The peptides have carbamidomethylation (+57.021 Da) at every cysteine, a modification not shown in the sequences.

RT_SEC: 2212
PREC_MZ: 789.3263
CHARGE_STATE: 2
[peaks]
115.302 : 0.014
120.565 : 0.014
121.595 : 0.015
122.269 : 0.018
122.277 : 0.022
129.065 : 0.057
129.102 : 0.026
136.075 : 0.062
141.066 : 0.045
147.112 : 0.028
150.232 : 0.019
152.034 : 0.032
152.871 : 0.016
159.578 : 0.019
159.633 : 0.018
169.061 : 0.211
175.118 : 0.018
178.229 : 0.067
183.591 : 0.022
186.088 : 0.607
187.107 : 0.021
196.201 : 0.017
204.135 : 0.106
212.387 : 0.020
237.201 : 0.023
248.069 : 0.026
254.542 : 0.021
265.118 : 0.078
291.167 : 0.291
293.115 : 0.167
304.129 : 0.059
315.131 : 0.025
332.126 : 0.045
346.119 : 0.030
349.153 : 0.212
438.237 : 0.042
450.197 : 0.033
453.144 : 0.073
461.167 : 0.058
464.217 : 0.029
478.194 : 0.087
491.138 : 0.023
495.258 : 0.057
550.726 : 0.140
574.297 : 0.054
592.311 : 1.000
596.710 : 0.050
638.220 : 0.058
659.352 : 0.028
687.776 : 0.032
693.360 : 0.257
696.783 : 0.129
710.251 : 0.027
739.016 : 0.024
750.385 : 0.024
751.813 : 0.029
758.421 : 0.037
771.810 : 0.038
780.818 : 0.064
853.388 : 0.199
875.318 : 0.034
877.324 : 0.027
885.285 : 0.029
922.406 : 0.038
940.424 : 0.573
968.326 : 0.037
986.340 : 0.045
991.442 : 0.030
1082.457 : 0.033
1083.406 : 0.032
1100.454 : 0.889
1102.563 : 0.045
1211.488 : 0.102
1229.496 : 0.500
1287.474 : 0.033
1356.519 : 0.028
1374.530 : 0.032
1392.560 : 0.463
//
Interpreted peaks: 129.102 -> y1-18, 136.075 -> imm. Y, 147.112 -> y1, 169.061 -> b2-17, 186.088 -> b2, 187.107 -> y2-17, 204.135 -> y2, 248.069 -> internal CS, 265.118 -> internal YE-28, 291.167 -> y3, 293.115 -> internal YE, 332.126 -> b3-17, 349.153 -> b3, 438.237 -> y4, 450.197 -> a4, 453.144 -> internal YEC, 461.167 -> b4-17, 478.194 -> b4, 495.258 -> y5, 550.726 -> y10^2, 574.297 -> y6-18, 592.311 -> y6, 638.220 -> b5, 687.776 -> y12-18^2, 693.360 -> y7, 696.783 -> y12^2, 751.813 -> y13-18^2, 780.818 -> precursor-17^2, 853.388 -> y8, 885.285 -> b7, 922.406 -> y9-18, 940.424 -> y9, 968.326 -> b8-18, 986.340 -> b8, 1082.457 -> y10-18, 1083.406 -> b9, 1100.454 -> y10, 1211.488 -> y11-18, 1229.496 -> y11, 1287.474 -> b11, 1356.519 -> b12-18, 1374.530 -> b12, 1392.560 -> y12
Likeliest peptide: GQYECSCTPGFSGK (99%)
Mods: only the fixed ones; Chemical formula: C65H96N18O24S2; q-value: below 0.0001; Organism: Mus musculus

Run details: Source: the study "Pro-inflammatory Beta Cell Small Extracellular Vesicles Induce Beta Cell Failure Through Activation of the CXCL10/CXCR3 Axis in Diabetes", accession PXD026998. Taxonomy: Mus musculus. Sample conditions: strain: MIN6; material: small extracellular vesicles from beta cells. Peptides were produced with trypsin as the protease. The instrument in this experiment was Orbitrap Fusion Lumos; ions were fragmented by HCD.